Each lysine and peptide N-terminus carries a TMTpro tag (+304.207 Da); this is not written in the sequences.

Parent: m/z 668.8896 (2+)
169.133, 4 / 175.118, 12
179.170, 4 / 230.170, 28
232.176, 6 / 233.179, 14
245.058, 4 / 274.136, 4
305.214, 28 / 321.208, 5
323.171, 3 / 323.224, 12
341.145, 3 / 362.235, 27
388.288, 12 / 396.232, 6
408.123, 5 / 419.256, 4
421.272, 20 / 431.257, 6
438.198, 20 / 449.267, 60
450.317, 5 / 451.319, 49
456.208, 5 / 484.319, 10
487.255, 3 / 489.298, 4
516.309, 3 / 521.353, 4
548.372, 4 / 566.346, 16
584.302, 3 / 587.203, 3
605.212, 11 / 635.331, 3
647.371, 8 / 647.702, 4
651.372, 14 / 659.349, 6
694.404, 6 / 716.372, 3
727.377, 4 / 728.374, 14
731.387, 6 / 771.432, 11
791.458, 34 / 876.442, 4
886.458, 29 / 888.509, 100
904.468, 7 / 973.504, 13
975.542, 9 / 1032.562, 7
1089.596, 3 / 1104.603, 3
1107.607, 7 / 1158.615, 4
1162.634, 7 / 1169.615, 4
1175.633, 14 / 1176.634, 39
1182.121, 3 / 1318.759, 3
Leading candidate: GSPPQDK
Confidence: 99%
Could also be: none found
Formula: C46[13C]14H99N11[15N]4O18; Calculated monoisotopic mass: 1335.7644 Da; Precursor mass error: +0.2 ppm; Explained intensity: 55%; Cleavages seen: 6 of 6; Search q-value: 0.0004
Peak identities: 451.319: y1; 566.346: y2; 694.404: y3; 791.458: y4; 396.232: y4++; 888.509: y5; 975.542: y6; 362.235: b1; 449.267: b2; 771.432: b5; 886.458: b6; 431.257: b2-H2O; 421.272: a2; 323.171: internal PPQ; 341.145: internal PQD; 438.198: internal PPQD; 305.214: whole tag

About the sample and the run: In terms of species, the sample is from Mus musculus. Sample details: strain: C57BL/6J; genotype: wild type; mixed in run: ages 6, 15, 24 and 30 months. The proteins were cleaved with trypsin. Measurements were performed with Orbitrap Fusion Lumos as the instrument.